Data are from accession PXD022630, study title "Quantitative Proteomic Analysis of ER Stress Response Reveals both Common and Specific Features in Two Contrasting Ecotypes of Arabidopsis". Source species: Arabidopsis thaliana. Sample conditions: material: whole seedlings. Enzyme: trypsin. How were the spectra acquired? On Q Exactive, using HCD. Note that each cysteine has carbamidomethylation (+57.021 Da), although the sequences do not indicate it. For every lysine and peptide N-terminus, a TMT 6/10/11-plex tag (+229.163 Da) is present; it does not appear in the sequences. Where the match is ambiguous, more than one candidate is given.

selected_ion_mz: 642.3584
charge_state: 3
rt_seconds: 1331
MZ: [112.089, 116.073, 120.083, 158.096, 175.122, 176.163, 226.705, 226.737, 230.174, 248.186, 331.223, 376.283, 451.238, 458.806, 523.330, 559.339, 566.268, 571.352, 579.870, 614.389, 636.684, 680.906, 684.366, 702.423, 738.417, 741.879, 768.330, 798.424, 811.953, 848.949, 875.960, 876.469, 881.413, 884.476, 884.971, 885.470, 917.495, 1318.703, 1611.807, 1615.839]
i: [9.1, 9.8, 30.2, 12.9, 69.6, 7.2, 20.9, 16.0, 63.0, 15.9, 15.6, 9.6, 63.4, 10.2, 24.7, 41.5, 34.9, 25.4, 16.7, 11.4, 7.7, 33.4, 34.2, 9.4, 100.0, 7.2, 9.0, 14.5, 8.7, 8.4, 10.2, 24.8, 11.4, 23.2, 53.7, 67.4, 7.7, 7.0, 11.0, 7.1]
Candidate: TLDKELSNDFER, 99%
Modified residues: only the fixed ones
Molecular formula: C78[13C]8H139N19[15N]2O28
Theoretical neutral mass: 1924.0308 Da
Mass error: +11.7 ppm
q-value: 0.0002
Protein match: Annexin D1 (ANN1, Q9SYT0)
Neutral mass: 1924.053 Da
Stretches of unproven order: L2-D3, S7-N8, F10-E11
Ions assigned: immonium R-17 at 112.09, immonium F at 120.08, y1-17 at 158.10, y1 at 175.12, cleaved tag at 230.17, b1 at 331.22, y3 at 451.24, b4(2+) at 458.81, b5(2+) at 523.33, b3 at 559.34, y4 at 566.27, b6-17(2+) at 571.35, b6(2+) at 579.87, prec-17(3+) at 636.68